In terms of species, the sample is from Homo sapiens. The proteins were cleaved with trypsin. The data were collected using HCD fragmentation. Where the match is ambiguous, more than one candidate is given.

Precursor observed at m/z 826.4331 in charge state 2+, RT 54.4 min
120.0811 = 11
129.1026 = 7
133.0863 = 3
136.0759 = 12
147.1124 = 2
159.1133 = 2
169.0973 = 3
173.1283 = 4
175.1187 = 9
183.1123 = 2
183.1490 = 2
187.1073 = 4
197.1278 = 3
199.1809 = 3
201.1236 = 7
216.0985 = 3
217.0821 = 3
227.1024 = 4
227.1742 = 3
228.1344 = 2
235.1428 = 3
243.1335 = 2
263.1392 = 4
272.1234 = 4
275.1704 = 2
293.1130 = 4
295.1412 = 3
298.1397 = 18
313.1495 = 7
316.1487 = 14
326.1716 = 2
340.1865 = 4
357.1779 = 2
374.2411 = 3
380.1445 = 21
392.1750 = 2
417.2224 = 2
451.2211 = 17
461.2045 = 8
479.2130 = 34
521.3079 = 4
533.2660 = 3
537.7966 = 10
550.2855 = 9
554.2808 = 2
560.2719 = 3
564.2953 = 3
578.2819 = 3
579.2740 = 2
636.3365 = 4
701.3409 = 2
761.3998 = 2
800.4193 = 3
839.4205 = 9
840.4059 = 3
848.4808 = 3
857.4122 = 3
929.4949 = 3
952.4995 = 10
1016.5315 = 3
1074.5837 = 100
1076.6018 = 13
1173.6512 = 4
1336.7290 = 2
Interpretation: VSEYVPEIVN[Deamidated]FVQK, confident, 99%
PTMs: deamidation on N10 | Molecular formula: C77H118N16O24 | Mass error: +0.7 ppm | Explained intensity: 74% | Protein: Cysteine--tRNA ligase, cytoplasmic (CARS1, P49589) | Species: Homo sapiens | Measured neutral mass: 1650.852 Da | Order taken from the database: V1-S2, P6-E7, I8-V9
Fragment ions:
120.0811 = 11 [Imm-F]
129.1026 = 7 [y1-H2O]
133.0863 = 3 [?]
136.0759 = 12 [Imm-Y]
147.1124 = 2 [y1]
159.1133 = 2 [a2]
169.0973 = 3 [b2-H2O]
173.1283 = 4 [?]
175.1187 = 9 [?]
183.1123 = 2 [?]
183.1490 = 2 [?]
187.1073 = 4 [b2]
197.1278 = 3 [internal VP]
199.1809 = 3 [?]
201.1236 = 7 [?]
216.0985 = 3 [?]
217.0821 = 3 [internal SE]
227.1024 = 4 [internal PE]
227.1742 = 3 [?]
228.1344 = 2 [internal VQ]
235.1428 = 3 [internal YV-CO]
243.1335 = 2 [internal EI]
263.1392 = 4 [internal YV]
272.1234 = 4 [?]
275.1704 = 2 [y2]
293.1130 = 4 [internal EY]
295.1412 = 3 [?]
298.1397 = 18 [b3-H2O]
313.1495 = 7 [?]
316.1487 = 14 [b3]
326.1716 = 2 [internal VPE]
340.1865 = 4 [internal PEI]
357.1779 = 2 [?]
374.2411 = 3 [y3]
380.1445 = 21 [internal SEY]
392.1750 = 2 [?]
417.2224 = 2 [?]
451.2211 = 17 [a4]
461.2045 = 8 [b4-H2O]
479.2130 = 34 [b4]
521.3079 = 4 [y4]
533.2660 = 3 [?]
537.7966 = 10 [y9 2+]
550.2855 = 9 [a5]
554.2808 = 2 [internal PEIVN[Deamidated]]
560.2719 = 3 [b5-H2O]
564.2953 = 3 [?]
578.2819 = 3 [b5]
579.2740 = 2 [?]
636.3365 = 4 [y5]
701.3409 = 2 [?]
761.3998 = 2 [?]
800.4193 = 3 [?]
839.4205 = 9 [?]
840.4059 = 3 [?]
848.4808 = 3 [y7]
857.4122 = 3 [?]
929.4949 = 3 [?]
952.4995 = 10 [?]
1016.5315 = 3 [b9]
1074.5837 = 100 [y9]
1076.6018 = 13 [?]
1173.6512 = 4 [y10]
1336.7290 = 2 [y11]